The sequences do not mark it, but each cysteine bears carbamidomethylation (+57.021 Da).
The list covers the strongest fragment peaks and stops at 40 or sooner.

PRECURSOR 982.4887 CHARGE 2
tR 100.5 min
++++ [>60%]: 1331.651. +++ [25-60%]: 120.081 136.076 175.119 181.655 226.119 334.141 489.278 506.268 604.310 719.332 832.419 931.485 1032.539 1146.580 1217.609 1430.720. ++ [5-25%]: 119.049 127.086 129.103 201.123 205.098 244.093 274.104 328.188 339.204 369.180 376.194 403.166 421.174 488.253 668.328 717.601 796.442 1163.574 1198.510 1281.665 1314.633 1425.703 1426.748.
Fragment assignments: 175.119 -> y1 | 376.194 -> y3 | 489.278 -> y4 | 604.310 -> y5 | 719.332 -> y6 | 832.419 -> y7 | 931.485 -> y8 | 1032.539 -> y9 | 1146.580 -> y10 | 1217.609 -> y11 | 1331.651 -> y12 | 1430.720 -> y13 | 205.098 -> b2 | 334.141 -> b3 | 421.174 -> b4 | 1314.633 -> y12-NH3 | 403.166 -> b4-H2O | 201.123 -> internal-SI | 274.104 -> internal-GES | 328.188 -> internal-VLD | 120.081 -> immonium F
Proposed peptide: FGESIVNANTVLDDLNSR
How sure: secure
Modifications: none
Chemical formula: C83H134N24O31
Calculated monoisotopic mass: 1962.9647 Da
Matched intensity: 65%
Backbone bonds with an ion: 15 of 17
From protein: Mce-family protein Mce1A (mce1A, Q79FZ9)
Residues: 186-203

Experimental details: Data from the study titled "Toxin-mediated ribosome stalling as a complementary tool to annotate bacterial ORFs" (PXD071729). The sample originates from Mycobacterium tuberculosis H37Rv. Digest: trypsin. For these measurements the instrument was Orbitrap Eclipse.